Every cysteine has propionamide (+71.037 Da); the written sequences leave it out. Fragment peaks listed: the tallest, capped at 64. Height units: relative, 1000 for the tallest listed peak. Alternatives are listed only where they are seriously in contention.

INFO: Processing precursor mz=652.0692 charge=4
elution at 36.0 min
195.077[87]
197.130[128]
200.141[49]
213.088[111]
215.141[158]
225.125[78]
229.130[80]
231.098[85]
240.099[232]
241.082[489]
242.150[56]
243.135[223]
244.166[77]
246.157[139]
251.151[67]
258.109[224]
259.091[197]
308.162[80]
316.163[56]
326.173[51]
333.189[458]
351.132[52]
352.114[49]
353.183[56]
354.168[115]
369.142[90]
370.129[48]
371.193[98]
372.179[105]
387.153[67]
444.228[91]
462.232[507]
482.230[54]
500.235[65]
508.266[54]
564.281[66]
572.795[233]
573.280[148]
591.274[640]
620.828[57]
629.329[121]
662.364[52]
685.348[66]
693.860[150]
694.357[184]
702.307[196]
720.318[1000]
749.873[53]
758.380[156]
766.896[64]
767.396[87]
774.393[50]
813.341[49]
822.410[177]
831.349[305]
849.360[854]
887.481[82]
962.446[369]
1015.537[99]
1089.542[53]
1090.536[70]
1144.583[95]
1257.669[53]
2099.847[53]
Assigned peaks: 246.157 -> y2 +AR, 333.189 -> y3 +S, 462.232 -> y4 +E, 591.274 -> y5 +E, 720.318 -> y6 +E, 849.360 -> y7 +E, 962.446 -> y8 +L, 774.393 -> b6, 887.481 -> b7 +I, 1015.537 -> b8 +Q, 1144.583 -> b9 +E, 572.795 -> b9²⁺, 1257.669 -> b10 +L, 693.860 -> b11²⁺ +E, 758.380 -> b12²⁺ +E, 822.410 -> b13²⁺ +Q, 229.130 -> y2-NH3, 316.163 -> y3-NH3, 702.307 -> y6-H2O, 831.349 -> y7-H2O, 564.281 -> b9-NH3²⁺, 620.828 -> b10-NH3²⁺, 685.348 -> b11-NH3²⁺, 749.873 -> b12-NH3²⁺, 215.141 -> int(EL-CO), 225.125 -> int(EL-H2O), 231.098 -> int(EE-CO), 240.099 -> int(QE-H2O), 241.082 -> int(EE-H2O), 242.150 -> int(IQ), 243.135 -> int(EL), 258.109 -> int(QE), 259.091 -> int(EE), 353.183 -> int(IQE-H2O), 354.168 -> int(ELE-H2O), 369.142 -> int(EEQ-H2O), 371.193 -> int(IQE), 372.179 -> int(ELE), 387.153 -> int(EEQ), 500.235 -> int(QELE), 694.357 -> b11²⁺ M+1
Call: KKM(ox)QQNIQELEEQLEEEESAR (99%)
Calculated mass: 2604.2337 Da
Share of listed intensity explained: 83%
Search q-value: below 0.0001
Taxon: Homo sapiens
Measured neutral mass: 2604.248 Da
Residues whose order the peaks leave open: K1-N6, A20-R21

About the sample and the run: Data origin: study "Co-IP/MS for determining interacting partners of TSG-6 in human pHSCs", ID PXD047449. The sample was sourced from Homo sapiens. Experimental condition: material: primary hepatic stellate cells; treatment: recombinant His-tagged TSG-6; time: 2 h; extract: anti-His tag co-immunoprecipitation. Proteolysis was carried out with trypsin. Spectra were acquired by HCD fragmentation; the instrument was Orbitrap Fusion.